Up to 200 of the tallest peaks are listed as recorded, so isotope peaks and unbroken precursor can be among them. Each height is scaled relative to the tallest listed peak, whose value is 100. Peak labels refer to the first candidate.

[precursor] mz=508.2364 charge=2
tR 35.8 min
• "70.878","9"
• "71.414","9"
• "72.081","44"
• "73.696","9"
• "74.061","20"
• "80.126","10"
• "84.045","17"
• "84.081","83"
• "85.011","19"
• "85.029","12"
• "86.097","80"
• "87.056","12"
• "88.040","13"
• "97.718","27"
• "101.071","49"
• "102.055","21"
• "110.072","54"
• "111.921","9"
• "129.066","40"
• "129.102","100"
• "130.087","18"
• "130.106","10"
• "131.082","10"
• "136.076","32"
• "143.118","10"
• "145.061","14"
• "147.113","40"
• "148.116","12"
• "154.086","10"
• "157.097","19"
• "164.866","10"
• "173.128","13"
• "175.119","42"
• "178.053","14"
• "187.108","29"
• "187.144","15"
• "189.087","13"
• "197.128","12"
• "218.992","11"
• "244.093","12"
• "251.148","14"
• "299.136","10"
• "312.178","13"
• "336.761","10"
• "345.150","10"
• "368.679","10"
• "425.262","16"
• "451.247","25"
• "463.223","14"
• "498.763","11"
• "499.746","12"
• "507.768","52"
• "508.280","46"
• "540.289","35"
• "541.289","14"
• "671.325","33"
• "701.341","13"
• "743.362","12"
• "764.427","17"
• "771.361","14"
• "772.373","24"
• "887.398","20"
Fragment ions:
175.119 y1 +R
312.178 y2 +H
425.262 y3 +I
540.289 y4 +D
671.325 y5 +M
772.373 y6 +T
887.398 y7 +D
129.066 b2 +GA
244.093 b3 +D
101.071 a2
74.061 imm T
86.097 imm L/I
88.040 imm D
110.072 imm H
541.289 y4 isotope
Rank 1: GADTMDIHR
Chance of being right: 99%
PTMs: none
Precursor mass error: +2.9 ppm
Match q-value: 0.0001
From protein: GH11935p (Ostgamma, Q8SY53)
Measured neutral mass: 1014.458 Da
Residues the ladder does not order: G1-A2

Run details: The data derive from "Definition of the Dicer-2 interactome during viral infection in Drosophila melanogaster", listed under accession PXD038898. Source species: Drosophila melanogaster. The study maps in vivo protein partners of Dicer-2 in adult fruit flies by anti-GFP immunoprecipitation and mass spectrometry. Dicer-2 null flies complemented with wild-type, helicase-mutant or RNase III-mutant GFP::Dicer-2 were compared with control lines (wild-type and GFP-expressing) after mock (TRIS) or Drosophila C virus injection, in triplicate. Cleaved with trypsin. Data were collected on Q Exactive.